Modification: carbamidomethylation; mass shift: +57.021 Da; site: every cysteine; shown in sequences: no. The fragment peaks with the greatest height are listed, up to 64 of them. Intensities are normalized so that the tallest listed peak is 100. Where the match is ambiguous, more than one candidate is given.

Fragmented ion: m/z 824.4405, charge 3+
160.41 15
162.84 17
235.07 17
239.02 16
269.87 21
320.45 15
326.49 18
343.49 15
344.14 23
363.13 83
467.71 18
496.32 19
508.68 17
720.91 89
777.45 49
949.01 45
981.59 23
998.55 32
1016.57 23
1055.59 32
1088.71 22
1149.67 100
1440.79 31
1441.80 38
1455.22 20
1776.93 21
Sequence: M(ox)SQIVDEVLPGHPAGILAGPNIAR (highly likely, 90%)
Formula: C108H179N31O33S
Calculated mass: 2470.3002 Da
Mass error: -0.2 ppm
Intensity explained: 65%
Bonds covered: 8 of 23
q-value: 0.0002
Organism: Mycolicibacterium smegmatis
Matched peaks:
mz,ion
981.59,y10
1149.67,y12 +PA
1440.79,y15 +PGH
720.91,y15(2+)
777.45,y16(2+) +L
949.01,y19(2+) +DEV
998.55,y20(2+) +V
235.07,b2 +M(ox)S
363.13,b3 +Q
344.14,internal VDE
1441.80,y15 M+1

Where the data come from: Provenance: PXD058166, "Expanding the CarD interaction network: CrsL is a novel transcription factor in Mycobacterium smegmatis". The biological source of the sample is Mycolicibacterium smegmatis. Sample details: material: cells; genotype: wild type (untagged); time: stationary phase (24 h); medium: Middlebrook 7H9 with 0.2% glycerol and 0.05% Tween 80; extract: anti-FLAG immunoprecipitation eluate. Enzyme used for proteolysis: trypsin. Fragmentation by HCD; spectra measured on Orbitrap Fusion Lumos.